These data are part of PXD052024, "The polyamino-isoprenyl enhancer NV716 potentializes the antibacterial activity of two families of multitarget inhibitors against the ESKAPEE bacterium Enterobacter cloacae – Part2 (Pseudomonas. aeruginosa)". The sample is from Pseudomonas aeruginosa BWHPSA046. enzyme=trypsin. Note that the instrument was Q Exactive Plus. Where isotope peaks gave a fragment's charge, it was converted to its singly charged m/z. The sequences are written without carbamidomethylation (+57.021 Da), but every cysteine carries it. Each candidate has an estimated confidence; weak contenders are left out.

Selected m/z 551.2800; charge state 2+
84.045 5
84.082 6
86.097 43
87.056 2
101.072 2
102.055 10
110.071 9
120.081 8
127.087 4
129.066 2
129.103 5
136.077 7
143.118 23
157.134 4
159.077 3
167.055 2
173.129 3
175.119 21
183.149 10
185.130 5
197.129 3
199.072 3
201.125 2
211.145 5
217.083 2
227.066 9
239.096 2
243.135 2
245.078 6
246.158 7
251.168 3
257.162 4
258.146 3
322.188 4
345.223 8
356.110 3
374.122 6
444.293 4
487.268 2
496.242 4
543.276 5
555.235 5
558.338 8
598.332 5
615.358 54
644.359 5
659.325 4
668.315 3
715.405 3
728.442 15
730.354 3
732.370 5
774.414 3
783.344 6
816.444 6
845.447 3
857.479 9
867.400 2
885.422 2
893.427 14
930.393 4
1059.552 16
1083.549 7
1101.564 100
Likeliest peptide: EDELGNVVAR, 99%
Modified residues: none; Calculated mass: 1100.5462 Da; Error: -0.7 ppm; Explained intensity: 40%; Bond coverage: 8 of 9; Order taken from the database: E1-D2
Fragment assignments: 84.045 is imm(E-H2O); 86.097 is imm(L/I); 87.056 is imm(N); 102.055 is a1; 175.119 is y1; 217.083 is a2; 227.066 is b2-H2O; 245.078 is b2; 246.158 is y2; 345.223 is y3; 356.110 is b3-H2O; 374.122 is b3; 444.293 is y4; 558.338 is y5; 598.332 is y6-NH3; 615.358 is y6; 728.442 is y7; 857.479 is y8